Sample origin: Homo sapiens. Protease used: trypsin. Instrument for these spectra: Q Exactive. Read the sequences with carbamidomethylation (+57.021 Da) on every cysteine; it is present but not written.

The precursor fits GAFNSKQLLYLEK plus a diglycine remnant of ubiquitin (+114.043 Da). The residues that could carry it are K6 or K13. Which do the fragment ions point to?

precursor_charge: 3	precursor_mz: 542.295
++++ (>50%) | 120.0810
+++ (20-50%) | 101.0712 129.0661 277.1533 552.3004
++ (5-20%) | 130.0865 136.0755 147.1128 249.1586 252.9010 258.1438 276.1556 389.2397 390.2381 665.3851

The answer is K6, corresponding to GAFNSK[GG]QLLYLEK. y3 at 389.2397, y4 at 552.3004 and y5 at 665.3851 can be explained by K6 but not by K13.

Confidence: very strong
Marked peaks: 147.1128 = y1, 276.1556 = y2, 389.2397 = y3, 552.3004 = y4, 665.3851 = y5, 129.0661 = b2, 130.0865 = y1-NH3, 258.1438 = y2-H2O, 101.0712 = a2, 249.1586 = int LY-CO, 277.1533 = int LY, 390.2381 = int LLY, 120.0810 = imm. F, 136.0755 = imm. Y